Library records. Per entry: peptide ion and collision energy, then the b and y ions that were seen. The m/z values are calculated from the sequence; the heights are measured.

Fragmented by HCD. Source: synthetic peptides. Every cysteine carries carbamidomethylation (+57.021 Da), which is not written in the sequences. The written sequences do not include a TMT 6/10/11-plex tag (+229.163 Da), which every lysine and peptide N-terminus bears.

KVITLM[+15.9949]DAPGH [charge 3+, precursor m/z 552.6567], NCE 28
156.077 94 y1
213.098 14 y2
294.218 4 b1²⁺
310.151 76 y3
343.752 8 b2²⁺
381.188 21 y4
400.294 15 b3²⁺
450.818 14 b4²⁺
496.215 2 y5
507.360 20 b5²⁺
580.878 8 b6²⁺
587.428 2 b1
638.391 100 b7²⁺
673.910 84 b8²⁺
722.436 3 b9²⁺
750.947 30 b10²⁺
799.581 2 b3
857.382 1 y8
900.628 1 b4
1013.712 1 b5

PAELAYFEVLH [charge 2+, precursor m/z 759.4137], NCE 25
156.077 100 y1
269.161 45 y2
368.229 11 y3
497.272 5 y4
527.303 5 b3
711.424 14 b5
874.487 22 b6
1021.556 12 b7
1150.598 27 b8
1249.667 28 b9
1362.751 41 b10

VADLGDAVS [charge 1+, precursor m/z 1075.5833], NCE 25
329.239 23 b1
400.276 18 b2
515.303 70 b3
628.387 31 b4
685.408 12 b5
747.352 2 y8
800.435 93 b6
871.472 58 b7
970.541 100 b8

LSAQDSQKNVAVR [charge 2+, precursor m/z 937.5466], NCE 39
175.119 99 y1
343.254 75 b1
345.224 29 y3
430.286 50 b2
444.293 14 y4
501.323 37 b3
558.336 28 y5
565.846 89 y8²⁺
629.382 19 b4
658.882 19 b8²⁺
715.904 43 b9²⁺
744.409 100 b5
765.438 39 b10²⁺
766.423 41 y12²⁺
800.957 49 b11²⁺
850.491 34 b12²⁺
915.594 18 y6
1130.684 90 y8
1373.770 12 y10
1531.839 33 y12

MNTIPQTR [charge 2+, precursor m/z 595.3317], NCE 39
175.119 83 y1
276.167 13 y2
361.211 36 b1
404.225 3 y3
475.254 25 b2
501.278 57 y4
576.301 100 b3
614.362 13 y5
689.385 70 b4
715.410 9 y6
786.438 2 b5
829.453 23 y7
914.497 6 b6

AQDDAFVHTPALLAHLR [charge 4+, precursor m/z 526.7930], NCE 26
175.119 10 y1
213.135 23 y3²⁺
248.653 23 y4²⁺
288.203 13 y2
305.195 23 y5²⁺
361.737 7 y6²⁺
376.893 20 y10³⁺
409.916 10 y11³⁺
425.262 47 y3
429.266 7 b2
445.782 17 y8²⁺
458.938 7 y12³⁺
482.617 20 y13³⁺
496.299 100 y4
520.960 3 y14³⁺
544.293 13 b3
557.280 17 b8²⁺
564.835 27 y10²⁺
607.804 37 b9²⁺
609.383 33 y5
614.370 7 y11²⁺
659.320 40 b4
687.904 7 y12²⁺
691.849 57 b11²⁺
722.467 7 y6
730.357 40 b5
748.391 47 b12²⁺
804.933 10 b13²⁺
840.451 3 b14²⁺
877.425 27 b6
890.557 20 y8
976.494 13 b7
991.605 3 y9

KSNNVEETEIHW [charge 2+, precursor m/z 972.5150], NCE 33
205.097 2 y1
342.156 52 y2
455.240 5 y3
565.832 9 b6²⁺
584.283 1 y4
587.428 6 b1
630.353 12 b7²⁺
674.460 2 b2
680.877 17 b8²⁺
685.330 2 y5
745.399 100 b9²⁺
801.941 41 b10²⁺
814.373 2 y6
870.470 21 b11²⁺
902.546 4 b4
1001.614 5 b5
1130.657 6 b6
1259.700 6 b7
1360.747 4 b8
1489.790 17 b9
1602.874 11 b10

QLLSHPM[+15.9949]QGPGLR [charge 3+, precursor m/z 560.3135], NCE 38
175.119 32 y1
221.642 1 y4²⁺
288.203 2 y2
314.182 2 y6²⁺
345.224 3 y3
358.229 29 b1
387.700 3 y7²⁺
436.226 58 y8²⁺
442.277 14 y4
453.274 3 b6²⁺
471.313 46 b2
499.299 39 y5
504.756 2 y9²⁺
526.792 4 b7²⁺
584.397 57 b3
590.821 3 b8²⁺
619.332 8 b9²⁺
627.357 47 y6
661.356 2 y12²⁺
671.429 100 b4
696.369 6 b11²⁺
752.911 2 b12²⁺
774.393 13 y7
871.445 17 y8

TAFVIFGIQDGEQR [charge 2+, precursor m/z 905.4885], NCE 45
175.119 53 y1
303.178 67 y2
331.218 68 b1
402.255 93 b2
432.220 3 y3
489.242 98 y4
549.323 100 b3
604.269 7 y5
648.392 59 b4
732.327 2 y6
761.476 22 b5
845.411 2 y7
902.433 4 y8
908.544 4 b6
965.566 8 b7
1049.501 4 y9
1162.585 2 y10
1261.654 1 y11
1479.759 1 y13

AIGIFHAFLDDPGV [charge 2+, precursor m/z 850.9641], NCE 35
175.108 2 y2
272.160 45 y3
301.207 11 b1
387.187 7 y4
414.291 8 b2
470.284 100 b7²⁺
471.313 23 b3
543.819 35 b8²⁺
584.397 40 b4
600.361 7 b9²⁺
657.874 18 b10²⁺
715.388 36 b11²⁺
731.465 84 b5
763.914 2 b12²⁺
792.425 2 b13²⁺
868.524 18 b6
939.561 10 b7
1086.630 3 b8
1199.714 1 b9
1314.741 2 b10
1429.768 8 b11

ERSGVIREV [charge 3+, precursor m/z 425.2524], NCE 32
118.086 14 y1
247.129 1 y2
258.161 54 b2²⁺
258.661 18 y4²⁺
301.677 10 b3²⁺
308.195 3 y5²⁺
330.187 8 b4²⁺
359.213 17 b1
379.722 52 b5²⁺
380.222 16 y7²⁺
403.230 27 y3
436.264 54 b6²⁺
458.272 20 y8²⁺
514.314 4 b7²⁺
515.314 1 b2
516.314 100 y4
615.382 19 y5
672.404 26 y6
758.436 3 b5
759.436 22 y7

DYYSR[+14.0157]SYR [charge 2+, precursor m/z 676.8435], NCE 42
175.119 51 y1
338.182 7 y2
341.685 3 y5²⁺
345.197 100 b1
425.214 12 y3
464.740 8 b5²⁺
504.749 84 y7²⁺
508.256 5 b6²⁺
508.260 54 b2
589.788 8 b7²⁺
671.324 47 b3
682.363 4 y5
758.356 26 b4
928.473 3 b5
1008.490 10 y7
1178.568 11 b7